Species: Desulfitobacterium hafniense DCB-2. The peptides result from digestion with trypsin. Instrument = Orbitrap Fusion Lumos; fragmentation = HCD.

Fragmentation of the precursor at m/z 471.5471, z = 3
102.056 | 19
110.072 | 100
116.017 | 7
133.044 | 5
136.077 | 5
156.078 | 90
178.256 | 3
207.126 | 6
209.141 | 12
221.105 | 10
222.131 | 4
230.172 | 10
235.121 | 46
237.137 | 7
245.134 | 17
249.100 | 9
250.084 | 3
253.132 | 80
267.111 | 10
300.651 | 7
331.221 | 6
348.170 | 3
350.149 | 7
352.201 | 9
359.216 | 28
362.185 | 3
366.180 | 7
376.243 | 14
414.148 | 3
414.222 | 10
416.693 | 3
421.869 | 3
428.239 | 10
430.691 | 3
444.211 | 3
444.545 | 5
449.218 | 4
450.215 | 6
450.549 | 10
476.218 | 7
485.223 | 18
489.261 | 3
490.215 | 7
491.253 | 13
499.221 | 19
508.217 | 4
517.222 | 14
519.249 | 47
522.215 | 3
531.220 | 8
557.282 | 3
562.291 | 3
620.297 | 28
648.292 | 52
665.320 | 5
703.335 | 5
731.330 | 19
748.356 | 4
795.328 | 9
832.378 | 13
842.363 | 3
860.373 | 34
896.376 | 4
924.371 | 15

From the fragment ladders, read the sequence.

Since the precursor at m/z 471.5471 has charge 3+, its neutral mass is 1411.619 Da.

Reading from the C-terminal end, the y series starts at water plus a proton (19.018):
y1 156.078: +137.060 = H
y2 253.132: +97.054 = P
y3 352.201: +99.069 = V
y4 489.261: +137.060 = H
Intact peptide (MH+) less the final y ion: 923.37 = an unassigned stretch

b series, read from the N-terminus, starting from a proton (1.007):
b1 359.216: +358.209 = E with the terminal +229.16
b2 519.249: +160.033 = C(+57.02)
b3 648.292: +129.043 = E
b4 795.328: +147.036 = M(+15.99)
b5 924.371: +129.043 = E

Peptide matched to the spectrum: [TMT6plex]-EC[Carbamidomethyl]EM[Oxidation]EHVPH, computed mass 1411.606 Da.

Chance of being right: 99%
Identified fragments: immonium E at 102.06, immonium H at 110.07, immonium C(cam) at 133.04, y1 at 156.08, int(HV-CO) at 209.14, tag ion at 230.17, y2-H2O at 235.12, int(HV) at 237.14, y4++ at 245.13, int(EH-H2O) at 249.10, y2 at 253.13, int(EH) at 267.11, y5-H2O++ at 300.65, a1 at 331.22, int(EHV-H2O) at 348.17, y3 at 352.20, b1 at 359.22, int(EHV) at 366.18, int(M[Oxidation]EH) at 414.15, p-CH4SO+++ at 450.22, y4 at 489.26, a2 at 491.25, b2 at 519.25, b6-H2O++ at 522.22, b6++ at 531.22, a3 at 620.30, b3 at 648.29, b4-CH4SO at 731.33, b4 at 795.33, b5-CH4SO at 860.37, a5 at 896.38, b5 at 924.37